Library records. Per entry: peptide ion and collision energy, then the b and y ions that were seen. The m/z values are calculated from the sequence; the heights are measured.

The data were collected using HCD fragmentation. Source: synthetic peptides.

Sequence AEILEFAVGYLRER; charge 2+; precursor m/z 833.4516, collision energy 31
#1 mz 733.41 intensity 100 id y_12++
#2 mz 175.12 intensity 67 id y_1
#3 mz 314.17 intensity 67 id b_3
#4 mz 555.81 intensity 67 id y_9++
#5 mz 201.09 intensity 33 id b_2
#6 mz 556.30 intensity 33 id b_5
#7 mz 1093.56 intensity 33 id b_10

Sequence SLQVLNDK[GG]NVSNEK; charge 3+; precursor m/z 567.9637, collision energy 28
#1 mz 477.23 intensity 100 id y_4
#2 mz 637.82 intensity 85 id y_10++
#3 mz 687.35 intensity 80 id y_11++
#4 mz 201.12 intensity 70 id b_2
#5 mz 581.28 intensity 62 id y_9++
#6 mz 690.34 intensity 62 id y_6
#7 mz 751.38 intensity 60 id y_12++
#8 mz 329.18 intensity 43 id b_3
#9 mz 576.30 intensity 37 id y_5
#10 mz 1161.55 intensity 28 id y_9
#11 mz 428.25 intensity 20 id b_4
#12 mz 390.20 intensity 18 id y_3
#13 mz 932.48 intensity 18 id y_7
#14 mz 1047.51 intensity 18 id y_8
#15 mz 1274.63 intensity 18 id y_10
#16 mz 524.26 intensity 17 id y_8++
#17 mz 466.74 intensity 15 id y_7++
#18 mz 147.11 intensity 14 id y_1
#19 mz 276.16 intensity 11 id y_2
#20 mz 541.33 intensity 5 id b_5
#21 mz 770.40 intensity 3 id b_7
#22 mz 778.39 intensity 2 id b_13++
#23 mz 807.93 intensity 2 id y_13++

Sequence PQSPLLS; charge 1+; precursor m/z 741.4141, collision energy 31
#1 mz 313.15 intensity 100 id b_3
#2 mz 226.12 intensity 64 id b_2
#3 mz 429.27 intensity 58 id y_4
#4 mz 523.29 intensity 36 id b_5
#5 mz 636.37 intensity 30 id b_6
#6 mz 516.30 intensity 26 id y_5
#7 mz 410.20 intensity 8 id b_4
#8 mz 219.13 intensity 7 id y_2

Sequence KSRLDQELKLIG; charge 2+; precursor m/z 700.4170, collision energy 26
#1 mz 606.36 intensity 100 id b_10++
#2 mz 662.90 intensity 96 id b_11++
#3 mz 549.82 intensity 34 id b_9++
#4 mz 970.53 intensity 13 id b_8
#5 mz 1098.63 intensity 10 id b_9
#6 mz 600.35 intensity 7 id b_5
#7 mz 857.45 intensity 6 id b_7
#8 mz 485.77 intensity 5 id b_8++
#9 mz 430.30 intensity 4 id y_4
#10 mz 302.21 intensity 2 id y_3
#11 mz 543.39 intensity 2 id y_5
#12 mz 592.85 intensity 2 id y_10++
#13 mz 800.49 intensity 2 id y_7
#14 mz 189.12 intensity 1 id y_2
#15 mz 636.37 intensity 1 id y_11++

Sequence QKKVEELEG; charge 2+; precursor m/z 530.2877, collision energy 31
#1 mz 492.77 intensity 100 id b_8++
#2 mz 855.49 intensity 71 id b_7
#3 mz 428.25 intensity 55 id b_7++
#4 mz 742.41 intensity 39 id b_6
#5 mz 205.08 intensity 30 id y_2
#6 mz 675.32 intensity 20 id y_6
#7 mz 613.37 intensity 16 id b_5
#8 mz 371.71 intensity 15 id b_6++
#9 mz 318.17 intensity 14 id y_3
#10 mz 257.16 intensity 8 id b_2
#11 mz 484.32 intensity 7 id b_4
#12 mz 385.26 intensity 5 id b_3